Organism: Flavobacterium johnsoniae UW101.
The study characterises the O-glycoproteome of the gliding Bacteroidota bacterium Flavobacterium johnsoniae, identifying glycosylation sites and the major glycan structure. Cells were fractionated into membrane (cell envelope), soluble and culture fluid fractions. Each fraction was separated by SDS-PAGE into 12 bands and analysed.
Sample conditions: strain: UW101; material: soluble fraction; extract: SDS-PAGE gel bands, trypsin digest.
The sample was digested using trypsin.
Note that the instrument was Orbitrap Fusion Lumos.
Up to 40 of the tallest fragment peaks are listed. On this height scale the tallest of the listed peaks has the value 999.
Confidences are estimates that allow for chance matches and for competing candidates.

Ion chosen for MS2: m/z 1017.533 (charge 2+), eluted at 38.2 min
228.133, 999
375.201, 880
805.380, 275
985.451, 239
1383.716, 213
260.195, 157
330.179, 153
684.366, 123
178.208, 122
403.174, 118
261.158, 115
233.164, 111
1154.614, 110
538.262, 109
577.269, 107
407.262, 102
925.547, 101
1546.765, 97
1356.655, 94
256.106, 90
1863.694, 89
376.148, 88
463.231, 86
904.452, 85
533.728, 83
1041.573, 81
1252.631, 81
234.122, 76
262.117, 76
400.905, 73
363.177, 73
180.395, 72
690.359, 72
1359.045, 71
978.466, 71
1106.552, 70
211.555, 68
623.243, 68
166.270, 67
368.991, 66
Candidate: LNFLYTQNDKINYFLK, almost certain
Formula: C97H144N22O26 | Matched intensity: 54% | Cleavages seen: 8 of 15 | Source protein: TonB-dependent receptor (Fjoh_3901, A5FD15) | Location: 497-512 | Neutral mass: 2033.051 Da | Order not shown by the fragments: L1-N2, L4-Y5, T6-Q7, N8-D9, K10-I11, N12-Y13, L15-K16
Assignments: 228.133 = b2 | 233.164 = internal FL-CO | 234.122 = internal NF-CO | 260.195 = y2 | 261.158 = internal FL | 262.117 = internal NF | 375.201 = b3 | 407.262 = y3 | 538.262 = internal NFLY | 684.366 = y5 | 925.547 = y7 | 1154.614 = y9 | 1383.716 = y11